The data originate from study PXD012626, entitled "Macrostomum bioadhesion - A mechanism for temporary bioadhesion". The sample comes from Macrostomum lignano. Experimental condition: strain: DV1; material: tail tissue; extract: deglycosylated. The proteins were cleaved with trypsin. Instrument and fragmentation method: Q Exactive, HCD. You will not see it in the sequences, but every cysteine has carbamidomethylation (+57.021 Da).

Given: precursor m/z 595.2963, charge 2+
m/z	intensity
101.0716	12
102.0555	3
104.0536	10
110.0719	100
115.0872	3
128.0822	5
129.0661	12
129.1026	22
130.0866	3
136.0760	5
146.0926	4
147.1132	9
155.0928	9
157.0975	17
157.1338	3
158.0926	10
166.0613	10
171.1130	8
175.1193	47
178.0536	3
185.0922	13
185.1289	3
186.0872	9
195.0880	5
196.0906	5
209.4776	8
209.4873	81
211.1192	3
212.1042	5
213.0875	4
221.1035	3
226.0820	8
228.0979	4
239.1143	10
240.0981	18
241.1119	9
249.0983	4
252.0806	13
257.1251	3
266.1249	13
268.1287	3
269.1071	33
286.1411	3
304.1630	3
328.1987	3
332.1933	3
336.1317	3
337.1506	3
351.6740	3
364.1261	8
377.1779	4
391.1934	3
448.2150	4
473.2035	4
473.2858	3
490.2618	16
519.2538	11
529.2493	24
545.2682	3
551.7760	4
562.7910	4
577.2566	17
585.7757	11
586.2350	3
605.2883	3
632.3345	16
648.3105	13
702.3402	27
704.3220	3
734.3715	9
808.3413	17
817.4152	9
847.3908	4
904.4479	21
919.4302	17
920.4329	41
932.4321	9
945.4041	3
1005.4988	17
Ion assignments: 175.1193 y1 +R | 377.1779 y3 +SD | 448.2150 y4 +A | 519.2538 y5 +A | 632.3345 y6 +L | 817.4152 y8 +GQ | 904.4479 y9 +S | 1005.4988 y10 +T | 551.7760 y11(2+) +P | 185.0922 b2 +SP | 286.1411 b3 +T | 158.0926 y1-NH3 | 268.1287 b3-H2O | 157.0975 a2 | 101.0716 imm(Q)
Proposed peptide: SPTSGQLAASDR
Match confidence: almost certain
Theoretical neutral mass: 1188.5735 Da
Precursor error: +3.8 ppm
Bonds covered: 9 of 11